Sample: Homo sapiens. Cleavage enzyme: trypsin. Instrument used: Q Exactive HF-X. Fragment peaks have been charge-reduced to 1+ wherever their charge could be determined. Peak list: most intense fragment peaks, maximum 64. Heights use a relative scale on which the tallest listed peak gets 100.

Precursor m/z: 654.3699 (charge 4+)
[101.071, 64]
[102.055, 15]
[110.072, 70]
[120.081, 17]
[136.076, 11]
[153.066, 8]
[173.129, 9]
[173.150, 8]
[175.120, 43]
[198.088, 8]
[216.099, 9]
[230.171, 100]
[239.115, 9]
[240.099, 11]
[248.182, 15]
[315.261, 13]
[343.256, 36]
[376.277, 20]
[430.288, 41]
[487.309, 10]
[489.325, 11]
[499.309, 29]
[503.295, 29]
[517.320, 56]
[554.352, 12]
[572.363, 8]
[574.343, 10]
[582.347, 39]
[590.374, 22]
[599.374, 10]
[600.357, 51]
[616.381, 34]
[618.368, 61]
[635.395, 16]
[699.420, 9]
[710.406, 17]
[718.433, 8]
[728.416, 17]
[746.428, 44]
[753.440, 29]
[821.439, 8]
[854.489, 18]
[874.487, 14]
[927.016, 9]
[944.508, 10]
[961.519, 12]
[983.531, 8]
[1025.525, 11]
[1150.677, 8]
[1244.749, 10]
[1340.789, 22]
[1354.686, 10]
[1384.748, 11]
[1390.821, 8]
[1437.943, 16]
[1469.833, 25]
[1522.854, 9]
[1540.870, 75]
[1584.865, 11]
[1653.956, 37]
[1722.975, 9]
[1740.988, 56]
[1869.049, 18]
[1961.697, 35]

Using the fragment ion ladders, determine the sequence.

For precursor m/z 654.3699 and charge 4+: neutral mass 2613.450 Da.

The y ions, taken from the C-terminus, build up from water plus a proton (19.018):
y1 175.120: +156.102 = R
y? 503.295: +328.175 = a gap of unknown composition
y? 616.381: +113.086 = L/I
y? 753.440: +137.059 = H
y? 854.489: +101.049 = T
y? 983.531: +129.042 = E
y? 1340.789: +357.258 = K(+229.16)
y? 1469.833: +129.044 = E
y? 1540.870: +71.037 = A
y? 1653.956: +113.086 = L/I
y? 1740.988: +87.032 = S
y? 1869.049: +128.061 = Q
From: last y ion; to: whole peptide (MH+); difference: 745.41 = a gap of unknown composition

b series, read from the N-terminus, beginning at a proton (1.007):
b1 343.256: +342.249 = L/I with the terminal +229.16
b2 430.288: +87.032 = S
b3 517.320: +87.032 = S
b4 618.368: +101.048 = T
b5 746.428: +128.060 = Q
b6 874.487: +128.059 = Q
b7 961.519: +87.032 = S

Partial sequence: (tmt)-LSSTQQSLAEK(tmt)ETHL(328.175 Da)R. Read L as L or I.

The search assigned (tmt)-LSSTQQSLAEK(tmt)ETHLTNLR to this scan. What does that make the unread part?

328.175 = TNL (calculated 328.175)
Total: 2613.449 Da calculated, 2613.450 Da from the precursor.

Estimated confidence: high, 99%
What each peak is: Q immonium at 101.071, E immonium at 102.055, H immonium at 110.072, y1 at 175.120, internal QS-H2O at 198.088, internal QS at 216.099, tag ion at 230.171, internal TH at 239.115, a1 at 315.261, b1 at 343.256, b2 at 430.288, internal EK(tmt) at 487.309, a3 at 489.325, b3-H2O at 499.309, y4 at 503.295, b3 at 517.320, a4 at 590.374, b4-H2O at 600.357, y5 at 616.381, b4 at 618.368, a5 at 718.433, b5-H2O at 728.416, b5 at 746.428, y6 at 753.440, y7 at 854.489, b6 at 874.487, b7 at 961.519, y8 at 983.531, y9 at 1340.789, y10 at 1469.833, y11-H2O at 1522.854, y11 at 1540.870, y12 at 1653.956, y13-H2O at 1722.975, y13 at 1740.988, y14 at 1869.049